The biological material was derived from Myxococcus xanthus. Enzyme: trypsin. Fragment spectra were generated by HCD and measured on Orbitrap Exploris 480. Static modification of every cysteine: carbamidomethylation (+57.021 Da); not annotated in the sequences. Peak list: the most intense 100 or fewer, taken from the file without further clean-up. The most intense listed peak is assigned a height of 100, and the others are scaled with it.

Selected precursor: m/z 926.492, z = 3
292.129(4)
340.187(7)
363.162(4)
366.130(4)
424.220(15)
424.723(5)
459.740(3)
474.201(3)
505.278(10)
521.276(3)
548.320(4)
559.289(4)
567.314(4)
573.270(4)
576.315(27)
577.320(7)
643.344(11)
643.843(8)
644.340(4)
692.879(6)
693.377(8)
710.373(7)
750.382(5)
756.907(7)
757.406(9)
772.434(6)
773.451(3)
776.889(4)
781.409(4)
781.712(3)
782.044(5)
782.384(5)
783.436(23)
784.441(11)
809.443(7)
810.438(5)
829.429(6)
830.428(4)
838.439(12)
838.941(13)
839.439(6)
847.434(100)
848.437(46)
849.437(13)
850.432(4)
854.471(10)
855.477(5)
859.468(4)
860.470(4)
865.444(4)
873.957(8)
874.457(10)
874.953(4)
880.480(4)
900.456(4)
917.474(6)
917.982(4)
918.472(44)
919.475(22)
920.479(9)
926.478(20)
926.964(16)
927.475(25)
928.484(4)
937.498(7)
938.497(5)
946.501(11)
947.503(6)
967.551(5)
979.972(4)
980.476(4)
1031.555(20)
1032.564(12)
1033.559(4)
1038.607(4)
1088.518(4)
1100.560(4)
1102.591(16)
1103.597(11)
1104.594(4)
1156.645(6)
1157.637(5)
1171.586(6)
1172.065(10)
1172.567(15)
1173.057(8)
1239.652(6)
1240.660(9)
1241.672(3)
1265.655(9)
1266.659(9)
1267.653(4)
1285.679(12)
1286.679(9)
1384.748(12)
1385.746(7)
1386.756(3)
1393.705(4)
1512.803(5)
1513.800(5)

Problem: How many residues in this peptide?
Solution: The peptide is 26 residues long.

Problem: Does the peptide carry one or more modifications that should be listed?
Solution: The answer is yes: oxidation on M23.

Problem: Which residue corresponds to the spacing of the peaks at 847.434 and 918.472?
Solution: gap=71.038; residue=alanine (A); residue mass=71.037

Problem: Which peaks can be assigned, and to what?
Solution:
521.276 y4
750.382 y7
847.434 y8
424.220 y8++
918.472 y9
459.740 y9++
1031.555 y10
1102.591 y11
1265.655 y12
1393.705 y13
505.278 b4
576.315 b5
772.434 b7
859.468 b8
946.501 b9
1156.645 b11
1285.679 b12
643.344 b12++
1384.748 b13
692.879 b13++
1512.803 b14
756.907 b14++
838.439 b15++
873.957 b16++
783.436 y8-CH4SO
829.429 y8-H2O
854.471 y9-CH4SO
900.456 y9-H2O
967.551 y10-CH4SO
559.289 b5-NH3
865.444 b16-NH3++
548.320 a5
292.129 internal QY
340.187 internal PIE
474.201 internal PGTAM[+15.9949]
567.314 internal PIEVQ
573.270 internal PGTAM[+15.9949]V
424.723 y8++ isotope
577.320 b5 isotope
643.843 b12++ isotope
644.340 b12++ 2nd isotope
693.377 b13++ isotope
757.406 b14++ isotope
784.441 y8-CH4SO isotope
830.428 y8-H2O isotope
838.941 b15++ isotope
839.439 b15++ 2nd isotope
848.437 y8 isotope
849.437 y8 2nd isotope
855.477 y9-CH4SO isotope
860.470 b8 isotope
874.457 b16++ isotope
874.953 b16++ 2nd isotope
919.475 y9 isotope
920.479 y9 2nd isotope
947.503 b9 isotope
1032.564 y10 isotope
1033.559 y10 2nd isotope
1103.597 y11 isotope
1104.594 y11 2nd isotope
1266.659 y12 isotope
1267.653 y12 2nd isotope
1286.679 b12 isotope
1385.746 b13 isotope
1386.756 b13 2nd isotope
1513.800 b14 isotope

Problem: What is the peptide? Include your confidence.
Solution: KYNVAPVSSPIEVQYAIAPGTAM[+15.9949]VQK, confident, 99%